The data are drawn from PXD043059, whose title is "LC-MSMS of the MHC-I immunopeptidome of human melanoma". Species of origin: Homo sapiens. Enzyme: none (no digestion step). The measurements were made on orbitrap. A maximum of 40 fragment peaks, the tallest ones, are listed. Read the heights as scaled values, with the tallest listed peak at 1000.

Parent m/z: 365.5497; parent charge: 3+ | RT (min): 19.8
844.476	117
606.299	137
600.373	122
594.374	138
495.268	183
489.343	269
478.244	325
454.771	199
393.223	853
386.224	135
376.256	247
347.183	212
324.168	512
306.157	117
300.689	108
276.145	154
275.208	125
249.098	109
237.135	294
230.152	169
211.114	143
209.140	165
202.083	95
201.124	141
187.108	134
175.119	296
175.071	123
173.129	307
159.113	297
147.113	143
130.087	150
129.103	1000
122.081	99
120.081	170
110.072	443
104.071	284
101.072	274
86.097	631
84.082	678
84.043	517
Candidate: HVSPGQLTKK
Confidence: confident, 99%
Competing matches: none found
Modifications: none; Precursor mass error: +2.6 ppm; Bonds covered: 8 of 9; Protein: Cyclin-Y-like protein 1 (CCNYL1, Q8N7R7); Protein positions: 110-119; Species: Homo sapiens; Measured neutral mass: 1093.627 Da; Order taken from the database: H1-V2
Fragment ions:
844.476	117 <unassigned>
606.299	137 <b(6)>
600.373	122 <y(5)-NH3>
594.374	138 <unassigned>
495.268	183 <unassigned>
489.343	269 <y(4)>
478.244	325 <b(5)>
454.771	199 <unassigned>
393.223	853 <unassigned>
386.224	135 <unassigned>
376.256	247 <y(3)>
347.183	212 <unassigned>
324.168	512 <b(3)>
306.157	117 <b(3)-H2O>
300.689	108 <y(5)-NH3²⁺>
276.145	154 <unassigned>
275.208	125 <y(2)>
249.098	109 <unassigned>
237.135	294 <b(2)>
230.152	169 <unassigned>
211.114	143 <b(4)²⁺>
209.140	165 <a(2)>
202.083	95 <unassigned>
201.124	141 <unassigned>
187.108	134 <unassigned>
175.119	296 <unassigned>
175.071	123 <unassigned>
173.129	307 <unassigned>
159.113	297 <unassigned>
147.113	143 <y(1)>
130.087	150 <y(1)-NH3>
129.103	1000 <y(1)-H2O>
122.081	99 <unassigned>
120.081	170 <unassigned>
110.072	443 <imm(H)>
104.071	284 <unassigned>
101.072	274 <imm(Q)>
86.097	631 <imm(L/I)>
84.082	678 <imm(K-NH3)>
84.043	517 <imm(Q-NH3)>